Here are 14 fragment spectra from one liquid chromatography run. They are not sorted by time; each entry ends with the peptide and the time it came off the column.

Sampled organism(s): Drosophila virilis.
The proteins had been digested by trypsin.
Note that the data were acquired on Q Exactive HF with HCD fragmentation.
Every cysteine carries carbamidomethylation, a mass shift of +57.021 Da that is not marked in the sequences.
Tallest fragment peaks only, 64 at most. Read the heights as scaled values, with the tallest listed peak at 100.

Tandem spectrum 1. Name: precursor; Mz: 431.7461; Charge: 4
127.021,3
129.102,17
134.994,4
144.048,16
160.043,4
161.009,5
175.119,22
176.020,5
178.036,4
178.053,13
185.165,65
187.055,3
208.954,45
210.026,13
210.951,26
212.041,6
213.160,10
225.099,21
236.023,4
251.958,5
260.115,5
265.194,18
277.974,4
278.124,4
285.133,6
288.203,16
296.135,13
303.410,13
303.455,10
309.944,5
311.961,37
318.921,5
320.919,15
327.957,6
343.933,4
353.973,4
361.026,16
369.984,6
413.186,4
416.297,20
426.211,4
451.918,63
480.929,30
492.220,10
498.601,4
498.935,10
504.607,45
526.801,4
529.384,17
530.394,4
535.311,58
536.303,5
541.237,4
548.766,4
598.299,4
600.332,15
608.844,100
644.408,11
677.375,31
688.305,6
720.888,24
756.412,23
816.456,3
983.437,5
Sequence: VIASHFPRGDDIKLR
Probability: 99%
Assigned peaks: y1 at 175.119, y2 at 288.203, y3 at 416.297, y4 at 529.384, y4^2 at 265.194, y5 at 644.408, y7 at 816.456, y9^2 at 535.311, y10^2 at 608.844, y11^2 at 677.375, y11^3 at 451.918, y12^2 at 720.888, y12^3 at 480.929, y13^2 at 756.412, y13^3 at 504.607, b2 at 213.160, b11^2 at 598.299, y9-17^2 at 526.801, y10-17^2 at 600.332, a2 at 185.165, int. SH at 225.099, int. ASH-18 at 278.124, int. HF at 285.133, int. ASH at 296.135, int. PRGD at 426.211, int. PRGDD at 541.237
Recorded at 50.7 min

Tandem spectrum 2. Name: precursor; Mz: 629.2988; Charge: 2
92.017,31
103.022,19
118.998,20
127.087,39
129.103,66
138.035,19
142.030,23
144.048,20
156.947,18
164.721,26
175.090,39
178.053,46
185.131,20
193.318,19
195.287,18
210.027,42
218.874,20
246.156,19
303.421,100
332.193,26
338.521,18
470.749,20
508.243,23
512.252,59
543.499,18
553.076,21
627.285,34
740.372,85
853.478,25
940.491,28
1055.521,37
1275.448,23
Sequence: AMDSIIDHEAR
Probability: 99%
Assigned peaks: y2 at 246.156, y4 at 512.252, y5 at 627.285, y6 at 740.372, y8 at 940.491, y8^2 at 470.749, y9 at 1055.521, a2 at 175.090
Recorded at 48.6 min

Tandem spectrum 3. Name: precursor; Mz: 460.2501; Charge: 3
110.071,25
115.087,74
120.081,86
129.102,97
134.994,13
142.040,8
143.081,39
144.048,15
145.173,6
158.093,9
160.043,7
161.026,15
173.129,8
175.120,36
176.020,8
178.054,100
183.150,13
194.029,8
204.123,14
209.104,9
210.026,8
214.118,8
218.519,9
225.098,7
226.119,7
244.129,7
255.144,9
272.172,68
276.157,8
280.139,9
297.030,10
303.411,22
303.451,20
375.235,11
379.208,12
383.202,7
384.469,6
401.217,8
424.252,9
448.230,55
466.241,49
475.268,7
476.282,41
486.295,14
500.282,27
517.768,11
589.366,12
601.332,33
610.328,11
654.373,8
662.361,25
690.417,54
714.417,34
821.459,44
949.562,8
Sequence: AAATDKMTLTSLR
Probability: 99%
Assigned peaks: y1 at 175.120, y3 at 375.235, y4 at 476.282, y5 at 589.366, y6 at 690.417, y7 at 821.459, y8 at 949.562, b2 at 143.081, b3 at 214.118, y1-17 at 158.093, y11-17^2 at 610.328, a2 at 115.087, int. AAT-18 at 226.119, int. AAT at 244.129
Recorded at 51.0 min

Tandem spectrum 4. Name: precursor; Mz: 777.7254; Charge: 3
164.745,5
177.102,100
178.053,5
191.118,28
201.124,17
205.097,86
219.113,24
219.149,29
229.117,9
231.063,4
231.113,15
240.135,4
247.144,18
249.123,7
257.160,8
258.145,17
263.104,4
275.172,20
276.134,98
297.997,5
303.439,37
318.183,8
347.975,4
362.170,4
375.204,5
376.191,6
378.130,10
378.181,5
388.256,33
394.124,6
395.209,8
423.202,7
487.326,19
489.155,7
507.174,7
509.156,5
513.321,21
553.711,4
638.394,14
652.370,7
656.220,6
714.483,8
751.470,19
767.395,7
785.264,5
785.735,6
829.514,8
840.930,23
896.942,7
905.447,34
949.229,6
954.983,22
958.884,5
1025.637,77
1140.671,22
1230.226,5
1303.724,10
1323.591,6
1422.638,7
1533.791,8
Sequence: GFAFVEFDDYDPVDKVVLQK
Probability: 99%
Assigned peaks: y2 at 275.172, y3 at 388.256, y4 at 487.326, y6 at 714.483, y7 at 829.514, y9 at 1025.637, y9^2 at 513.321, y10 at 1140.671, y11 at 1303.724, y11^2 at 652.370, y13 at 1533.791, y13^2 at 767.395, y14^2 at 840.930, y15^2 at 905.447, y16^2 at 954.983, b2 at 205.097, b3 at 276.134, b4 at 423.202, y2-18 at 257.160, y2-17 at 258.145, y15-17^2 at 896.942, a2 at 177.102, a4 at 395.209, int. FA-28 at 191.118, int. VE-28 at 201.124, int. FA at 219.113, int. FV-28 at 219.149, int. VE at 229.117, int. DD at 231.063, int. FV at 247.144, int. FD at 263.104, int. AFV at 318.183, int. FDD at 378.130, int. DDY at 394.124, int. EFDD at 507.174, int. DDYD at 509.156
Recorded at 69.1 min

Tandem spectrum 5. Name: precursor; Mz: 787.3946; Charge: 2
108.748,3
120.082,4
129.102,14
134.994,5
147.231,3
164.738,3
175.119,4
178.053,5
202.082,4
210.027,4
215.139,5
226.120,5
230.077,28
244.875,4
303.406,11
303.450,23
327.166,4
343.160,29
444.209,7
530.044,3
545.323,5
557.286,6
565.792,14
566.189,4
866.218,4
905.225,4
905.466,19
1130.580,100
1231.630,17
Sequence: NDLTPQTMQWAIR
Probability: 99%
Assigned peaks: y1 at 175.119, y4 at 545.323, y7 at 905.466, y9 at 1130.580, y9^2 at 565.792, y10 at 1231.630, b2 at 230.077, b3 at 343.160, b4 at 444.209, a2 at 202.082, int. LT at 215.139, int. PQ at 226.120, int. TPQ at 327.166
Recorded at 61.5 min

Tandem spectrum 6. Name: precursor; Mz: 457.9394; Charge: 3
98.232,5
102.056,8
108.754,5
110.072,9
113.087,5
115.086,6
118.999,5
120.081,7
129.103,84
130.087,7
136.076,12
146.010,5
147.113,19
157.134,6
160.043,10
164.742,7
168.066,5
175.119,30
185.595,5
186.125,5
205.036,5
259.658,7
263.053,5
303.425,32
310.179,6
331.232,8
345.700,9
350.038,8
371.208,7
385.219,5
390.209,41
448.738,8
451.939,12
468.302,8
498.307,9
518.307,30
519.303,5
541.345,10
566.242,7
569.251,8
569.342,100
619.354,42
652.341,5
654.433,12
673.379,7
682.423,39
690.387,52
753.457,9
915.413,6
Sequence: LRDIAIATKNTR
Probability: 99%
Assigned peaks: y1 at 175.119, y3 at 390.209, y4 at 518.307, y4^2 at 259.658, y5 at 619.354, y5^2 at 310.179, y6 at 690.387, y6^2 at 345.700, b3 at 385.219, b4 at 498.307, b5 at 569.342, b6 at 682.423, b7 at 753.457, a5 at 541.345, a6 at 654.433, parent-18^3 at 451.939
Recorded at 43.8 min

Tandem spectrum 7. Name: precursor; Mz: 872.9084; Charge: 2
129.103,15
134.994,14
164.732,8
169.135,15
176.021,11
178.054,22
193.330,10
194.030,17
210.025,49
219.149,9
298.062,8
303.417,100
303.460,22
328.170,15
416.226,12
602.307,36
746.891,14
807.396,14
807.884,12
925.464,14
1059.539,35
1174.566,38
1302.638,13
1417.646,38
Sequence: MPVDQDWTAVWSGPR
Probability: 99%
Assigned peaks: y4 at 416.226, y5 at 602.307, y9 at 1059.539, y10 at 1174.566, y11 at 1302.638, y12 at 1417.646, y14^2 at 807.396, b3 at 328.170
Recorded at 65.1 min

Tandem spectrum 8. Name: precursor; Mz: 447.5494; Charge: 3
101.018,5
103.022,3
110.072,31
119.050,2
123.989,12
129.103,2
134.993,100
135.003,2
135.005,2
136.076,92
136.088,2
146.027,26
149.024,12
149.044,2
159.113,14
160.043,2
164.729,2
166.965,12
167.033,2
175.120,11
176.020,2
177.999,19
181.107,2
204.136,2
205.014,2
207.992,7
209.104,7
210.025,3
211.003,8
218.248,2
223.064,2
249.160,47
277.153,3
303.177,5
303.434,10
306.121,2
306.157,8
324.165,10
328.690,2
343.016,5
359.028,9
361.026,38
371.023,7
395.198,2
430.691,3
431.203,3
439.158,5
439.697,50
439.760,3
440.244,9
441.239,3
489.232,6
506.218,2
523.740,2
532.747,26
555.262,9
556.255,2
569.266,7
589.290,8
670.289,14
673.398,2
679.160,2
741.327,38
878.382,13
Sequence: YISVHADDHQR
Probability: 99%
Assigned peaks: y1 at 175.120, y2 at 303.177, y4 at 555.262, y5 at 670.289, y6 at 741.327, y7 at 878.382, y7^2 at 439.697, y8^2 at 489.232, y9^2 at 532.747, y10^2 at 589.290, b2 at 277.153, y7-18^2 at 430.691, y9-18^2 at 523.740, a2 at 249.160, int. HA-28 at 181.107, int. HA at 209.104, int. SVH-18 at 306.157, int. SVH at 324.165, int. HADD at 439.158, immonium H at 110.072, immonium Y at 136.076
Recorded at 39.8 min

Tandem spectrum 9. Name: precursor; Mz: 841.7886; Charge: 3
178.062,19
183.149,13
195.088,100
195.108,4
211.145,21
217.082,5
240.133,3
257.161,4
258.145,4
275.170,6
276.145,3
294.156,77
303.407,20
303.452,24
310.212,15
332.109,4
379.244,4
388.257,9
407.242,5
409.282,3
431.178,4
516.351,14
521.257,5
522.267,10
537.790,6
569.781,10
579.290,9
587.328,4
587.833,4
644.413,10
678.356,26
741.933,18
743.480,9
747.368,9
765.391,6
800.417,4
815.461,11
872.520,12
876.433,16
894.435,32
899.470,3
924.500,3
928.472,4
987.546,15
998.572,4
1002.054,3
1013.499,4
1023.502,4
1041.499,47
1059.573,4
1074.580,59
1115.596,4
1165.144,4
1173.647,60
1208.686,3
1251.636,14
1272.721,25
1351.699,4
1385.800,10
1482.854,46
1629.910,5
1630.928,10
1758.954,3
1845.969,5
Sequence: GHVIDGVSEFPLVVSDEVQKLQK
Probability: 99%
Assigned peaks: y2 at 275.170, y3 at 388.257, y4 at 516.351, y5 at 644.413, y6 at 743.480, y7 at 872.520, y8 at 987.546, y9 at 1074.580, y9^2 at 537.790, y10 at 1173.647, y10^2 at 587.328, y11 at 1272.721, y12 at 1385.800, y13 at 1482.854, y13^2 at 741.933, y14 at 1629.910, y14^2 at 815.461, y15 at 1758.954, y16 at 1845.969, y20^2 at 1115.596, y21^2 at 1165.144, b2 at 195.088, b3 at 294.156, b4 at 407.242, b5 at 522.267, b6 at 579.290, b7 at 678.356, b8 at 765.391, b9 at 894.435, b10 at 1041.499, b10^2 at 521.257, b11^2 at 569.781, b12 at 1251.636, y2-18 at 257.161, y2-17 at 258.145, b3-18 at 276.145, b8-18 at 747.368, b9-18 at 876.433, b10-18 at 1023.502, a4 at 379.244, a10 at 1013.499, int. PL-28 at 183.149, int. PL at 211.145, int. SE at 217.082, int. PLV at 310.212, int. SDE at 332.109, int. PLVV at 409.282, int. VSDE at 431.178, y10^2 M+1 at 587.833
Recorded at 66.9 min

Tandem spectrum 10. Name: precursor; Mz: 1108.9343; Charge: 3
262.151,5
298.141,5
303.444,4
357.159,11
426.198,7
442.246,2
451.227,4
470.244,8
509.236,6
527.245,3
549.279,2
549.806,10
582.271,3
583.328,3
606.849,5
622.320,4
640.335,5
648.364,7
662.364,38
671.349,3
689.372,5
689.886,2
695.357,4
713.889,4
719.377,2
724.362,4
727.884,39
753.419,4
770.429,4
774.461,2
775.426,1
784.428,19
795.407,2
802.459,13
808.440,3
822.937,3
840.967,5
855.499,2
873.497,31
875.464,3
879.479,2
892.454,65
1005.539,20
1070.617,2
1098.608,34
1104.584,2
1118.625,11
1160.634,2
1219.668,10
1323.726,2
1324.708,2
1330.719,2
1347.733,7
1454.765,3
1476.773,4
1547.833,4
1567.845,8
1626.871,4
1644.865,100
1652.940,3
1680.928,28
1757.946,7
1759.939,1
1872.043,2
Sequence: ILTHSHIAPQPQMLIPAEQTLLPAGYIESR
Probability: 99%
Assigned peaks: y2 at 262.151, y6 at 724.362, y7 at 795.407, y8 at 892.454, y9 at 1005.539, y10 at 1118.625, y11 at 1219.668, y12 at 1347.733, y13 at 1476.773, y15 at 1644.865, y15^2 at 822.937, y16 at 1757.946, y16^2 at 879.479, b6 at 689.372, b7 at 802.459, b8 at 873.497, b10 at 1098.608, b10^2 at 549.806, b12 at 1323.726, b12^2 at 662.364, b13 at 1454.765, b13^2 at 727.884, b14 at 1567.845, b14^2 at 784.428, b15 at 1680.928, b15^2 at 840.967, b21^2 at 1160.634, b13-17^2 at 719.377, b14-18^2 at 775.426, a7 at 774.461, a10 at 1070.617, a15 at 1652.940, int. PAE at 298.141, int. PQM at 357.159, int. PAEQ at 426.198, int. PQML at 470.244, int. PAEQT at 527.245, int. PQPQM at 582.271, int. PQMLI at 583.328, int. PAEQTL at 640.335, int. PQPQML at 695.357
Recorded at 65.8 min

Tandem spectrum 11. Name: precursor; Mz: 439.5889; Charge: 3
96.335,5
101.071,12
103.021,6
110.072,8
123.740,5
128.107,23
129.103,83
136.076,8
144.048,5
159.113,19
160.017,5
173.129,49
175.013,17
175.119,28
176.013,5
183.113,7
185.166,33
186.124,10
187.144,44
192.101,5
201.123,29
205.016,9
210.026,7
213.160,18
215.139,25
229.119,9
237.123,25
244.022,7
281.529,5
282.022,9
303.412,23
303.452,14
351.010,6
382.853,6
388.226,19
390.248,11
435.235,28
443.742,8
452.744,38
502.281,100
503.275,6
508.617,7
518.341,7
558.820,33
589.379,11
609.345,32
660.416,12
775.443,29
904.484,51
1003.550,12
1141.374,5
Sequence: VTIVEDAAKSKR
Probability: 99%
Assigned peaks: y1 at 175.119, y3 at 390.248, y4 at 518.341, y5 at 589.379, y6 at 660.416, y7 at 775.443, y7^2 at 388.226, y8 at 904.484, y8^2 at 452.744, y9 at 1003.550, y9^2 at 502.281, y10^2 at 558.820, y11^2 at 609.345, b2 at 201.123, y8-18^2 at 443.742, b2-18 at 183.113, a2 at 173.129, int. IV-28 at 185.166, int. TI-28 at 187.144, int. IV at 213.160, int. TI at 215.139, int. VE at 229.119
Recorded at 41.8 min

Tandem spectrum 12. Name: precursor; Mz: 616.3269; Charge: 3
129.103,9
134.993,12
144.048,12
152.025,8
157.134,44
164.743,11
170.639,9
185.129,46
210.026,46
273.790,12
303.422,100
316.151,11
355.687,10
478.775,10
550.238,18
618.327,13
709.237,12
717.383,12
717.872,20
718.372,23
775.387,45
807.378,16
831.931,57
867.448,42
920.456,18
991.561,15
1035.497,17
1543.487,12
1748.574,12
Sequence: LALDSIAKDIEKSCQR
Probability: 99%
Assigned peaks: y4 at 550.238, y6 at 807.378, y7 at 920.456, y8 at 1035.497, y12^2 at 717.872, y13^2 at 775.387, y14^2 at 831.931, y15^2 at 867.448, b2 at 185.129, a2 at 157.134, int. LDS at 316.151, y12^2 M+1 at 718.372
Recorded at 59.6 min

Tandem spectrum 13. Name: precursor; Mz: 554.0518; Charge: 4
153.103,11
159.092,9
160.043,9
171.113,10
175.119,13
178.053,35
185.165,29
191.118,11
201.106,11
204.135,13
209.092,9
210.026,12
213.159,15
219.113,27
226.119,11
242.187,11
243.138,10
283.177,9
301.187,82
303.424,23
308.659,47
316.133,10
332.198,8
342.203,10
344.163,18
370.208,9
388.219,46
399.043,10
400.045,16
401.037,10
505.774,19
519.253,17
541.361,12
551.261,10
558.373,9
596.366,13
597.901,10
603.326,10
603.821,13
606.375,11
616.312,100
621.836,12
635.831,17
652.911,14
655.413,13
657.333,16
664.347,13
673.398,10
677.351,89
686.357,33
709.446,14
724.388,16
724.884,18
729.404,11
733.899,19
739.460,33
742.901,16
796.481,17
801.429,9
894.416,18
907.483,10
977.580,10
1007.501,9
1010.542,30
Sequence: FAIKPQSTHPYTLIPMSPGK
Probability: 99%
Assigned peaks: y2 at 204.135, y3 at 301.187, y4 at 388.219, y5 at 519.253, y6 at 616.312, y6^2 at 308.659, y7 at 729.404, b2 at 219.113, b3 at 332.198, b9 at 1010.542, b9^2 at 505.774, b11^2 at 635.831, b12^2 at 686.357, b13^2 at 742.901, y3-18 at 283.177, y4-18 at 370.208, b2-18 at 201.106, b12-18^2 at 677.351, b13-18^2 at 733.899, a2 at 191.118, int. PQ at 226.119, int. IK at 242.187, int. PMS at 316.133, int. PQSTH at 551.261
Recorded at 58.0 min

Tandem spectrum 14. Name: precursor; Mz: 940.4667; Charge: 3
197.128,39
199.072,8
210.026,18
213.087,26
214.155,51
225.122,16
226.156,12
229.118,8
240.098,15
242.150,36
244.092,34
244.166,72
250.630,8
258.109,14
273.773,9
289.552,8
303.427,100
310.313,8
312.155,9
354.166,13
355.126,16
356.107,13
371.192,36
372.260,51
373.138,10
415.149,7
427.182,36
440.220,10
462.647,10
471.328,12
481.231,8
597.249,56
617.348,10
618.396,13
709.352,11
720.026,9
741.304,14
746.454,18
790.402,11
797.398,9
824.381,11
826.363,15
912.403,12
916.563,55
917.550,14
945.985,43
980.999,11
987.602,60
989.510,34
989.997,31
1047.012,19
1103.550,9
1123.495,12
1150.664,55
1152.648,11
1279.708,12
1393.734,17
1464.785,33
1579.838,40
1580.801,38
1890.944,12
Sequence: QLEQDLDSPDVDANEYAGIQFVKPK
Probability: 99%
Assigned peaks: y2 at 244.166, y3 at 372.260, y4 at 471.328, y5 at 618.396, y6 at 746.454, y8 at 916.563, y9 at 987.602, y10 at 1150.664, y11 at 1279.708, y12 at 1393.734, y13 at 1464.785, y14^2 at 790.402, y17 at 1890.944, y17^2 at 945.985, y18^2 at 989.510, y19^2 at 1047.012, y20^2 at 1103.550, b2 at 242.150, b3 at 371.192, y2-18 at 226.156, y18-17^2 at 980.999, b2-17 at 225.122, b3-17 at 354.166, b5-17 at 597.249, b6-18 at 709.352, b7-18 at 824.381, b8-17 at 912.403, b10-18 at 1123.495, a2 at 214.155, int. PD at 213.087, int. DL at 229.118, int. EQ-18 at 240.098, int. QD at 244.092, int. EQ at 258.109, int. PDV at 312.155, int. EQD-18 at 355.126, int. EQD at 373.138, int. DSPD at 415.149, int. PDVD at 427.182
Recorded at 61.9 min